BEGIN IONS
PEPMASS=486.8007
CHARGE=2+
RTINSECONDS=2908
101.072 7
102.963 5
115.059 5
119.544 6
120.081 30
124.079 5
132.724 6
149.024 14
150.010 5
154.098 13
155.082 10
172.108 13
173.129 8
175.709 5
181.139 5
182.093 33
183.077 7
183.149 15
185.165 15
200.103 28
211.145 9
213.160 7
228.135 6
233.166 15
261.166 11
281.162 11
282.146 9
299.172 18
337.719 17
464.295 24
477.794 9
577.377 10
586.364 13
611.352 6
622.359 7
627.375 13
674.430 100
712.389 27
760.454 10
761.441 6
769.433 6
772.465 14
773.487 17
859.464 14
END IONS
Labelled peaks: {"a1+": 101.072, "a2+": 172.108, "y1+": 181.139, "b2-H2O+": 182.093, "b2-NH3+": 183.077, "internal PI-CO": 183.149, "b2+": 200.103, "internal PI": 211.145, "y2-NH3+": 261.166, "b3-H2O+": 281.162, "b3-NH3+": 282.146, "b3+": 299.172, "y6++": 337.719, "y4+": 464.295, "parent-H2O++": 477.794, "y5+": 577.377, "y6+": 674.430}
Best hit: QAVPISVPR[Label:13C(6)] (confidence 0.99)
Molecular formula: C37[13C]6H75N13O12
Precursor mass error: +0.9 ppm
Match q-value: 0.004
Protein: Sorting nexin-27 (SNX27, Q96L92)
Residues: 161-169
Observed mass: 971.587 Da

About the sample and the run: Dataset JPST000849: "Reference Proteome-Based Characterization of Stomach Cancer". The sample under study is from Homo sapiens. Sample details: strain: MKN-74; material: cells; health: stomach cancer; fraction: fraction 7. The digesting enzyme was trypsin. Data were collected with HCD fragmentation on Q Exactive.